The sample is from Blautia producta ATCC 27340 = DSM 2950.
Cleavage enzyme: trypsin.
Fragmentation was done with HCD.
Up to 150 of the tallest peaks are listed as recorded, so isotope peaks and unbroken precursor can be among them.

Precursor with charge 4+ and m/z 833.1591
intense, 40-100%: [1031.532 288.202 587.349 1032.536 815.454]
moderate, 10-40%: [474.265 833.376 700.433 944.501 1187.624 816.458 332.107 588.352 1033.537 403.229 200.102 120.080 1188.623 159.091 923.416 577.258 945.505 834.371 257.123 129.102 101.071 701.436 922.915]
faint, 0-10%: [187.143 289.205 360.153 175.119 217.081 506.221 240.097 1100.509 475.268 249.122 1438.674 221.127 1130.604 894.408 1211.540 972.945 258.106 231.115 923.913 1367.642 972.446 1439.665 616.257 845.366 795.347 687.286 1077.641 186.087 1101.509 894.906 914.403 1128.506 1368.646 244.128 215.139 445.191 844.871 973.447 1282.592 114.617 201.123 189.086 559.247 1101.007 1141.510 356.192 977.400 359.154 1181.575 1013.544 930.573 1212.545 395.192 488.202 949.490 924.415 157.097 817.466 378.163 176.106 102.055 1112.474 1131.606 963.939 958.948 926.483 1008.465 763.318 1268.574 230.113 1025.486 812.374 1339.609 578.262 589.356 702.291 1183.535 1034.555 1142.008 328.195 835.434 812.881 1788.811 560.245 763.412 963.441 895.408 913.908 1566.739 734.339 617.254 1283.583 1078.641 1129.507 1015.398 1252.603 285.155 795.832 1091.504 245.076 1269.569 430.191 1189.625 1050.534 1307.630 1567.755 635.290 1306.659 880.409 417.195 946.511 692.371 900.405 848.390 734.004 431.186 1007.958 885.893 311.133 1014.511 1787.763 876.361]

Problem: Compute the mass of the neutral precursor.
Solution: 3328.607 Da = 4 × (m/z − 1.00728).

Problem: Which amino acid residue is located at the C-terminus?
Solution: R (arginine).

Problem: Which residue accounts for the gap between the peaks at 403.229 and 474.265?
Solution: Spacing 71.036 -> alanine (A), residue mass 71.037.

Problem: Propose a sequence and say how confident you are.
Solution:
#1 FTEQAGEMTWAAEHVVGVAQGVSEDIIADLR: firm, 99%

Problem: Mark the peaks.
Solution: 1031.532 (y9); 288.202 (y2); 587.349 (y5); 1032.536 (y9 iso1); 815.454 (y7); 474.265 (y4); 700.433 (y6); 944.501 (y8); 1187.624 (y11); 816.458 (y7 iso1); 332.107 (internal SED); 588.352 (y5 iso1); 1033.537 (y9 iso2); 403.229 (y3); 200.102 (internal QA); 120.080 (Imm-F); 1188.623 (y11 iso1); 159.091 (Imm-W); 923.416 (b17(2+) iso1); 577.258 (b5); 945.505 (y8 iso1); 257.123 (internal QAG); 129.102 (internal VG-CO); 101.071 (Imm-Q); 701.436 (y6 iso1); 922.915 (b17(2+)); 289.205 (y2 iso1); 360.153 (b3-H2O); 175.119 (y1); 217.081 (internal SE); 506.221 (b4); 240.097 (internal EQ-H2O); 1100.509 (b21(2+)); 475.268 (y4 iso1); 249.122 (b2); 221.127 (a2); 1130.604 (y10); 894.408 (b16(2+)); 972.945 (b18(2+) iso1); 258.106 (internal EQ); 231.115 (b2-H2O); 923.913 (b17(2+) iso2); 972.446 (b18(2+)); 845.366 (b15(2+) iso1); 186.087 (internal QG); 1101.509 (b21(2+) iso2); 894.906 (b16(2+) iso1); 914.403 (b17-NH3(2+)); 244.128 (internal GVS); 445.191 (internal SEDI); 844.871 (b15(2+)); 973.447 (b18(2+) iso2); 189.086 (internal SE-CO); 559.247 (b5-H2O); 1101.007 (b21(2+) iso1); 356.192 (internal GVAQ); 977.400 (b9-H2O); 359.154 (internal TEQ); 924.415 (b17(2+) iso3); 157.097 (internal VG); 817.466 (y7 iso2); 378.163 (b3); 102.055 (Imm-E); 1131.606 (y10 iso1); 963.939 (b18-H2O(2+) iso1); 926.483 (y8-H2O); 1008.465 (b19(2+) iso1); 763.318 (b7); 230.113 (internal EQ-CO); 578.262 (b5 iso1); 589.356 (y5 iso2); 963.441 (b18-H2O(2+)); 895.408 (b16(2+) iso2); 913.908 (b17-H2O(2+)); 285.155 (internal QGV); 1091.504 (b21-H2O(2+)); 245.076 (internal ED); 430.191 (internal TEQA); 1189.625 (y11 iso2); 946.511 (y8 iso2); 1007.958 (b19(2+)); 885.893 (b16-NH3(2+)); 1014.511 (y9-NH3); 876.361 (b8-H2O)

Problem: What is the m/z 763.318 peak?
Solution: Peak at m/z 763.318, assigned b7: the first 7 residues (FTEQAGE), charge 1+.